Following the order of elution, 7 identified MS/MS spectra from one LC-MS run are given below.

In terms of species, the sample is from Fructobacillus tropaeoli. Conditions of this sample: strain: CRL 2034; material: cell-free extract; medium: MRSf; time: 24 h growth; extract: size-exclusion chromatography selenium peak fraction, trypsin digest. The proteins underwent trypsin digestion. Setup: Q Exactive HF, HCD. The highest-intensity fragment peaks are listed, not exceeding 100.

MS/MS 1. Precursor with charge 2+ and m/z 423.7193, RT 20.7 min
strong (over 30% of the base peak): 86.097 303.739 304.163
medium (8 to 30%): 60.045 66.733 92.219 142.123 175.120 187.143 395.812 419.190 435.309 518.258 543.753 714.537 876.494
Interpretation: LTNVDER
Estimated confidence: 0.98
Close rivals: nothing close
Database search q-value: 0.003 | Measured neutral mass: 845.424 Da
Peaks accounted for: 86.097 imm(L/I); 175.120 y1; 187.143 a2; 304.163 y2; 419.190 y3; 518.258 y4

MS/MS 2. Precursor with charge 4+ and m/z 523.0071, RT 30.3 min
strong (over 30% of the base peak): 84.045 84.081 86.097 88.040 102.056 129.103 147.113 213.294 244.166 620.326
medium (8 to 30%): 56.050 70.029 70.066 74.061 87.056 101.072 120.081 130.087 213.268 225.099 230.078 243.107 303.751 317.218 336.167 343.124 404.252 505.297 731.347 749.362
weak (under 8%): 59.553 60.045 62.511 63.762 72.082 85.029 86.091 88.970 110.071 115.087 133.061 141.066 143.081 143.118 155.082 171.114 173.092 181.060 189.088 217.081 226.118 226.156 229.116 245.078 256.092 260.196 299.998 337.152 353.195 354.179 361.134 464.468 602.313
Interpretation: QNKPSKDELDNAEDTSGIK
Estimated confidence: 0.90
Close rivals: nothing close
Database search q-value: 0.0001 | Measured neutral mass: 2087.999 Da
Peaks accounted for: 60.045 imm(S); 70.066 imm(P); 74.061 y1^2; 84.045 imm(E-H2O); 84.081 imm(K-NH3); 86.097 imm(L/I); 87.056 imm(N); 88.040 imm(D); 101.072 a1; 102.056 imm(E); 129.103 y1-H2O; 130.087 y1-NH3; 147.113 y1; 225.099 b2-H2O; 226.118 b4-NH3^2; 243.107 b2; 260.196 y2; 317.218 y3; 353.195 b3-H2O; 354.179 b3-NH3; 361.134 DTSG internal; 404.252 y4; 505.297 y5; 602.313 y6-H2O; 620.326 y6; 731.347 y7-H2O; 749.362 y7

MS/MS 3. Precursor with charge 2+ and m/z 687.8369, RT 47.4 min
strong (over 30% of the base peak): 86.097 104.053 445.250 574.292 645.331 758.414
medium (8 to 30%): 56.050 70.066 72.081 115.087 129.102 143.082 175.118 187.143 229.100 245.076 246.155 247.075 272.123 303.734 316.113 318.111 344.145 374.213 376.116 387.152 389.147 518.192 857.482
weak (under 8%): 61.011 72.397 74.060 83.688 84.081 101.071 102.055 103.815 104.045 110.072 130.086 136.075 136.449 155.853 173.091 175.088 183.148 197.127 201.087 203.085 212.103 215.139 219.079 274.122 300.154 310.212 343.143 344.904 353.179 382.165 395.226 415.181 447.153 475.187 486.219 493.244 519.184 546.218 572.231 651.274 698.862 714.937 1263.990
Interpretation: AAMDEVLAEAQAR
Estimated confidence: 0.99
Close rivals: nothing close
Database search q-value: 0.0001 | Measured neutral mass: 1373.659 Da
Peaks accounted for: 72.081 imm(V); 86.097 imm(L/I); 101.071 imm(Q); 102.055 imm(E); 104.053 imm(M); 115.087 a2; 143.082 b2; 173.091 AE-CO internal; 175.088 AM-CO internal; 175.118 y1; 201.087 AE internal; 203.085 AM internal; 219.079 MD-CO internal; 245.076 DE internal; 246.155 y2; 247.075 MD internal; 272.123 AEA internal; 274.122 b3; 318.111 AMD internal; 344.145 DEV internal; 374.213 y3; 376.116 MDE internal; 389.147 b4; 445.250 y4; 447.153 AMDE internal; 475.187 MDEV internal; 518.192 b5; 574.292 y5; 645.331 y6; 758.414 y7; 857.482 y8

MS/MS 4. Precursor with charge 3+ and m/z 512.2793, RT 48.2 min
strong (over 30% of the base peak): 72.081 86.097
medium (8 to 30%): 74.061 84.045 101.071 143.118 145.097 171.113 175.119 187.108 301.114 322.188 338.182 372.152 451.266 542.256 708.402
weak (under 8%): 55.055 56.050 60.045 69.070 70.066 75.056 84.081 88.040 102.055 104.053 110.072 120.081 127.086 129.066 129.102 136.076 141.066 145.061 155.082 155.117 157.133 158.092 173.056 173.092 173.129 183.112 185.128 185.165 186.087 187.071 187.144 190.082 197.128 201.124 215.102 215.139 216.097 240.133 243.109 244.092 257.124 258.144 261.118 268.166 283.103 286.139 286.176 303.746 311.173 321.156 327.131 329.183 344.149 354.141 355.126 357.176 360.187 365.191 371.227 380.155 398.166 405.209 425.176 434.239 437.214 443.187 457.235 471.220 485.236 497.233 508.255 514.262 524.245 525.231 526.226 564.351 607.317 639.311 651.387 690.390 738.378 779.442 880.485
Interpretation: VADGQALTAGSIIYR
Estimated confidence: 0.99
Close rivals: nothing close
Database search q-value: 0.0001 | Measured neutral mass: 1533.816 Da
Peaks accounted for: 60.045 imm(S); 72.081 imm(V); 74.061 imm(T); 84.045 imm(Q-NH3); 86.097 imm(L/I); 88.040 imm(D); 101.071 imm(Q); 129.066 AG internal; 136.076 imm(Y); 143.118 a2; 145.061 GS internal; 145.097 TA-CO internal; 155.082 TA-H2O internal; 157.133 AL-CO internal; 158.092 y1-NH3; 171.113 b2; 173.056 DG internal; 173.092 TA internal; 173.129 SI-CO internal; 175.119 y1; 183.112 SI-H2O internal; 185.128 AL internal; 186.087 GQ internal; 187.071 AD internal; 187.144 LT-CO internal; 197.128 LT-H2O internal; 201.124 SI internal; 215.139 LT internal; 216.097 AGS internal; 244.092 ADG internal; 257.124 GQA internal; 258.144 a3; 268.166 ALT-H2O internal; 286.139 b3; 286.176 ALT internal; 301.114 DGQ internal; 321.156 y2-NH3; 329.183 AGSI internal; 338.182 y2; 371.227 GSII internal; 372.152 ADGQ internal; 434.239 y3-NH3; 451.266 y3; 471.220 b5; 514.262 a6; 524.245 b6-H2O; 525.231 b6-NH3; 542.256 b6; 564.351 y4; 651.387 y5; 690.390 y6-H2O; 708.402 y6; 738.378 b8-H2O; 779.442 y7; 880.485 y8

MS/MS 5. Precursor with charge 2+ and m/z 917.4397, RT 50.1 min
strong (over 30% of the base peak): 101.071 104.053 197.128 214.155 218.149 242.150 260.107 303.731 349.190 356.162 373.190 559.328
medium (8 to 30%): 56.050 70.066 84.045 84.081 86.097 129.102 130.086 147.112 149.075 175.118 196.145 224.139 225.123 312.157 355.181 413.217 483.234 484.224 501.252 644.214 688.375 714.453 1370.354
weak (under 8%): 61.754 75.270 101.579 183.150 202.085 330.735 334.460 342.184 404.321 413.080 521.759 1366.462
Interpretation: QLMQLSNDSEEPLMAK
Estimated confidence: 0.99
Close rivals: nothing close
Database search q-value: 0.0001 | Measured neutral mass: 1832.865 Da
Peaks accounted for: 70.066 imm(P); 84.045 imm(E-H2O); 84.081 imm(K-NH3); 86.097 imm(L/I); 101.071 a1; 104.053 imm(M); 129.102 y1-H2O; 130.086 y1-NH3; 147.112 y1; 214.155 a2; 218.149 y2; 224.139 b2-H2O; 225.123 b2-NH3; 242.150 b2; 260.107 MQ internal; 342.184 PLM internal; 349.190 y3; 355.181 b3-H2O; 356.162 b3-NH3; 373.190 b3; 483.234 b4-H2O; 484.224 b4-NH3; 501.252 b4; 559.328 y5; 688.375 y6

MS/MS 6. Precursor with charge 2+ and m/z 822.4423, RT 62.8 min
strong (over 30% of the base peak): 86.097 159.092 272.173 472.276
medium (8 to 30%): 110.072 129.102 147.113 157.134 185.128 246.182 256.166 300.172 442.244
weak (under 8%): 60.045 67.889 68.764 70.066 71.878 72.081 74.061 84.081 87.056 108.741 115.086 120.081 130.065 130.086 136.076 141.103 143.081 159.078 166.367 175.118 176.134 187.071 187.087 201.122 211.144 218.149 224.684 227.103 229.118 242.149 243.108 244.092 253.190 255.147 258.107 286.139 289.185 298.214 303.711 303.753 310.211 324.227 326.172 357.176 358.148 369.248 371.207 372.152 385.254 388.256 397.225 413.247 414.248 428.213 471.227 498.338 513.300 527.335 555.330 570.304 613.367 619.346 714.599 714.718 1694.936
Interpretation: LALDGANGATFDLLPR
Estimated confidence: 0.99
Close rivals: nothing close
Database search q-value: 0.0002 | Measured neutral mass: 1642.870 Da
Peaks accounted for: 70.066 imm(P); 74.061 imm(T); 86.097 imm(L/I); 87.056 imm(N); 120.081 imm(F); 157.134 a2; 175.118 y1; 185.128 b2; 243.108 GAN internal; 244.092 DGA internal; 255.147 y2-NH3; 272.173 y2; 286.139 LDG internal; 298.214 b3; 324.227 LLP internal; 357.176 ALDG internal; 385.254 y3; 413.247 b4; 498.338 y4; 613.367 y5
Likely interfering peptide: YGHLVIETWLSDEGTGKPGSINHISMNTSDADAAFVAAK, 5+, precursor 821.40. Ions: 147.113 y1; 218.149 y2; 289.185 y3; 358.148 b3; 388.256 y4; 570.304 b5

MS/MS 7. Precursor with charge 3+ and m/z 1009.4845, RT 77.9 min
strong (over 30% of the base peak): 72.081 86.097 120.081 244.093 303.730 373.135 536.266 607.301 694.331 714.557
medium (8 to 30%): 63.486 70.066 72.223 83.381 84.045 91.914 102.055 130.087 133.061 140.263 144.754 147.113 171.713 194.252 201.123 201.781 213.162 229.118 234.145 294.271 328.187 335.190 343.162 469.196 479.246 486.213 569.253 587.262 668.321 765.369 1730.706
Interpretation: DQELTVEEATEDSFAGVDIVLASAGGSTSK
Estimated confidence: 0.90
Close rivals: nothing close
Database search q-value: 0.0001 | Measured neutral mass: 3025.432 Da
Peaks accounted for: 72.081 imm(V); 84.045 imm(E-H2O); 86.097 imm(L/I); 102.055 imm(E); 120.081 imm(F); 130.087 y1-NH3; 147.113 y1; 201.123 TV internal; 229.118 VE internal; 234.145 y2; 244.093 b2; 328.187 VDI internal; 335.190 y3; 343.162 AGVD internal; 373.135 b3; 469.196 b4-NH3; 479.246 y5; 486.213 b4; 536.266 y6; 569.253 b5-H2O; 587.262 b5; 607.301 y7; 668.321 b6-H2O; 694.331 y8; 765.369 y9